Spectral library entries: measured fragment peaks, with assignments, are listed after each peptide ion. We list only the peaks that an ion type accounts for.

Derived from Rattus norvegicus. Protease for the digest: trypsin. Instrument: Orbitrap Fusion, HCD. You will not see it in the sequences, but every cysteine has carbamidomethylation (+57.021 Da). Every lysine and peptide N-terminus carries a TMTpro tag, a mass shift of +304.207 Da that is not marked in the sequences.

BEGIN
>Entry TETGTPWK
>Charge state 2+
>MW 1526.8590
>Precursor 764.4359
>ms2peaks
- 256.144 | 4.6 <internal PW-CO>
- 284.139 | 5.5 <internal PW>
- 305.214 | 29.0 <cleaved tag>
- 378.267 | 5.2 <a1>
- 406.262 | 29.1 <b1>
- 451.320 | 69.6 <y1>
- 507.310 | 4.7 <a2>
- 517.293 | 1.8 <b2-H2O>
- 535.304 | 23.8 <b2>
- 608.357 | 3.3 <a3>
- 618.342 | 2.5 <b3-H2O>
- 636.352 | 17.2 <b3>
- 637.398 | 10.4 <y2>
- 675.363 | 2.6 <b4-H2O>
- 693.373 | 21.2 <b4>
- 734.451 | 100.0 <y3>
- 755.432 | 5.6 <precursor-H2O++>
- 766.426 | 21.0 <a5>
- 776.410 | 12.4 <b5-H2O>
- 794.421 | 50.3 <b5>
- 835.498 | 8.6 <y4>
- 892.520 | 9.8 <y5>
- 975.562 | 1.7 <y6-H2O>
- 993.568 | 9.0 <y6>
- 1049.557 | 6.1 <a7>
- 1059.541 | 1.7 <b7-H2O>
- 1077.551 | 5.2 <b7>
- 1122.610 | 4.5 <y7>
END
Probability: 99%